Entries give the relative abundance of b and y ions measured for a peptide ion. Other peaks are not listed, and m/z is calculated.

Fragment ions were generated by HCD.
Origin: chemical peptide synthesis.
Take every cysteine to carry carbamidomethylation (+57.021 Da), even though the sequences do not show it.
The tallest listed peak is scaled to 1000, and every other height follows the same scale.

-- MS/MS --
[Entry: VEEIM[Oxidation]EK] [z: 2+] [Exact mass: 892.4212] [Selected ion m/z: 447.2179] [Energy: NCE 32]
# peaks
147.1128 → 240 y1
229.1183 → 1000 b2
276.1554 → 270 y2
358.1609 → 120 b3
423.1908 → 800 y3
536.2748 → 450 y4
665.3174 → 900 y5
794.3600 → 810 y6

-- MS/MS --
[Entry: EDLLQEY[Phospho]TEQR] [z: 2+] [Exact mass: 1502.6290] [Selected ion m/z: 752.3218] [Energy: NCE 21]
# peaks
175.1190 → 150 y1
245.0768 → 150 b2
303.1775 → 130 y2
358.1609 → 620 b3
432.2201 → 110 y3
471.2449 → 400 b4
517.2029 → 260 y7(2+)
533.2678 → 310 y4
573.7450 → 500 y8(2+)
599.3035 → 210 b5
630.2870 → 460 y9(2+)
687.8005 → 40 y10(2+)
728.3461 → 70 b6
776.2975 → 500 y5
905.3400 → 1000 y6
971.3758 → 60 b7
1033.3987 → 700 y7
1146.4827 → 370 y8

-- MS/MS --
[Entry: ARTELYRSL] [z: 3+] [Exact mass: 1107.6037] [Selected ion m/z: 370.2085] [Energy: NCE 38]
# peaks
132.1019 → 60 y1
219.1339 → 80 y2
228.1455 → 300 b2
329.1932 → 210 b3
375.2350 → 350 y3
458.2358 → 720 b4
538.2984 → 1000 y4
571.3198 → 50 b5
651.3824 → 140 y5
734.3832 → 10 b6

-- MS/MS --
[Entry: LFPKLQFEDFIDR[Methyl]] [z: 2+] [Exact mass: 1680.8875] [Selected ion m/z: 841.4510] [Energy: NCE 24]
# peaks
189.1346 → 20 y1
261.1598 → 20 b2
564.3140 → 20 y4
599.3915 → 40 b5
679.3409 → 10 y5
711.3748 → 1000 y11(2+)
727.4501 → 20 b6
784.9090 → 40 y12(2+)
808.3835 → 20 y6
955.4520 → 50 y7
1083.5105 → 60 y8
1118.5880 → 10 b9
1196.5946 → 60 y9
1421.7423 → 30 y11
1493.7675 → 10 b12

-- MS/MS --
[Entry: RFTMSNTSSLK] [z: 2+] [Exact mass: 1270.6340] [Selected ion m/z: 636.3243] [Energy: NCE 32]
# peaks
147.1128 → 1000 y1
260.1969 → 490 y2
304.1768 → 40 b2
347.2289 → 330 y3
369.1736 → 20 b6(2+)
405.2245 → 70 b3
419.6974 → 360 b7(2+)
434.2609 → 180 y4
463.2134 → 20 b8(2+)
535.3086 → 80 y5
536.2650 → 170 b4
623.2970 → 200 b5
649.3515 → 30 y6
736.3835 → 70 y7
737.3399 → 440 b6
838.3876 → 230 b7
867.4241 → 40 y8
925.4196 → 260 b8
968.4717 → 100 y9
1012.4517 → 950 b9
1115.5402 → 80 y10
1125.5358 → 490 b10

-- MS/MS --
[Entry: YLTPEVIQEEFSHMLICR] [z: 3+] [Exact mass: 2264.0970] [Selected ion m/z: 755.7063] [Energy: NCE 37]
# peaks
175.1190 → 611 y1
277.1547 → 1000 b2
335.1496 → 296 y2
378.2024 → 204 b3
415.2122 → 74 y6(2+)
448.2337 → 296 y3
532.2625 → 93 y8(2+)
561.3177 → 463 y4
596.7837 → 74 y9(2+)
661.3050 → 204 y10(2+)
692.3582 → 685 y5
725.3343 → 278 y11(2+)
781.8763 → 407 y12(2+)
829.4171 → 370 y6
831.4105 → 204 y13(2+)
916.4492 → 593 y7
944.4583 → 204 y15(2+)
1063.5176 → 537 y8
1192.5602 → 463 y9
1321.6028 → 629 y10
1449.6614 → 556 y11
1562.7454 → 259 y12

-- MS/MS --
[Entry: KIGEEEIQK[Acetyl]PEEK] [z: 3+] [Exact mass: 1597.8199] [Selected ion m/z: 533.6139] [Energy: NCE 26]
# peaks
147.1128 → 40 y1
242.1863 → 30 b2
251.6290 → 140 y4(2+)
276.1554 → 90 y2
299.2078 → 10 b3
336.6818 → 90 y5(2+)
343.6714 → 50 b6(2+)
400.2134 → 30 b7(2+)
400.7111 → 190 y6(2+)
405.1980 → 20 y3
428.2504 → 30 b4
457.2531 → 110 y7(2+)
464.2427 → 20 b8(2+)
502.2508 → 910 y4
549.2955 → 170 b9(2+)
557.2930 → 120 b5
672.3563 → 650 y5
679.3277 → 50 y11(2+)
686.3356 → 1000 b6
799.4196 → 330 b7
800.4149 → 630 y6
913.4989 → 70 y7
927.4782 → 130 b8
1097.5837 → 70 b9

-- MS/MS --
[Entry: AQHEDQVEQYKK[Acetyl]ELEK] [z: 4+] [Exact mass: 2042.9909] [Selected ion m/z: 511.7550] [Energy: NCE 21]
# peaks
147.1128 → 20 y1
291.1194 → 100 b5(2+)
355.1486 → 220 b6(2+)
389.2395 → 10 y3
404.6828 → 100 b7(2+)
412.8872 → 30 y9(3+)
445.9100 → 80 y10(3+)
466.2045 → 10 b4
469.2041 → 50 b8(2+)
488.5962 → 20 y11(3+)
490.2766 → 50 y7(2+)
554.3058 → 240 y8(2+)
581.2314 → 50 b5
615.6390 → 60 y14(3+)
618.8271 → 1000 y9(2+)
658.3252 → 30 y15(3+)
668.3614 → 560 y10(2+)
709.2900 → 250 b6
732.3907 → 60 y11(2+)
808.3584 → 50 b7